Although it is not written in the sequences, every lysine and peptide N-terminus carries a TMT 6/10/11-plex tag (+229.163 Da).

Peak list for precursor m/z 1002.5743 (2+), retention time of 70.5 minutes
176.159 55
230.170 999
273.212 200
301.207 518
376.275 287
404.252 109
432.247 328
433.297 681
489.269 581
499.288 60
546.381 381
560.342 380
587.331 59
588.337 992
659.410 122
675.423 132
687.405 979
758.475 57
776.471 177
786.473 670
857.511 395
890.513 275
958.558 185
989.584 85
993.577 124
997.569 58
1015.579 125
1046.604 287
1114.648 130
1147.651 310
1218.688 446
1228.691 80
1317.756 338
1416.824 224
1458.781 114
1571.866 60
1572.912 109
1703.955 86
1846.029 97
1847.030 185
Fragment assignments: 376.275 (y1), 433.297 (y2), 546.381 (y3), 675.423 (y4), 776.471 (y5), 890.513 (y6), 989.584 (y7), 1046.604 (y8), 1147.651 (y9), 1218.688 (y10), 1317.756 (y11), 1416.824 (y12), 1572.912 (y14), 1703.955 (y15), 301.207 (b1), 432.247 (b2), 489.269 (b3), 588.337 (b4), 687.405 (b5), 786.473 (b6), 857.511 (b7), 958.558 (b8), 1015.579 (b9), 1114.648 (b10), 1228.691 (b11), 1458.781 (b13), 1571.866 (b14), 997.569 (b9-H2O), 273.212 (a1), 404.252 (a2), 560.342 (a4), 659.410 (a5), 758.475 (a6), 993.577 (precursor-H2O++), 230.170 (tag ion)
Top candidate: AMGVVVATGVNTEIGK
Certainty: secure, 99%
Competing matches: none close
Modified residues: only the fixed ones
Precursor error: -7.5 ppm
Bond coverage: 15 of 15
Protein match: Calcium-transporting ATPase (ATP2A2, Q257U4)
Protein positions: 219-234
Taxon: Equus caballus
Precursor neutral mass: 2003.134 Da
Residues whose order the peaks leave open: none

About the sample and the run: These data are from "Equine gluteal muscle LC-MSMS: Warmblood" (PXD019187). organism=Equus caballus. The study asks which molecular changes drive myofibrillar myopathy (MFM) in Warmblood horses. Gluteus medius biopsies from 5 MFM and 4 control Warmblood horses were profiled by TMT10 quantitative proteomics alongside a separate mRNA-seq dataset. Sample conditions: strain: Warmblood; material: gluteus medius muscle; mixed groups: myofibrillar myopathy and control horses in one TMT10 set; extract: RIPA buffer protein extract, tryptic peptides. The digest was prepared with trypsin. Data were collected on Q Exactive HF.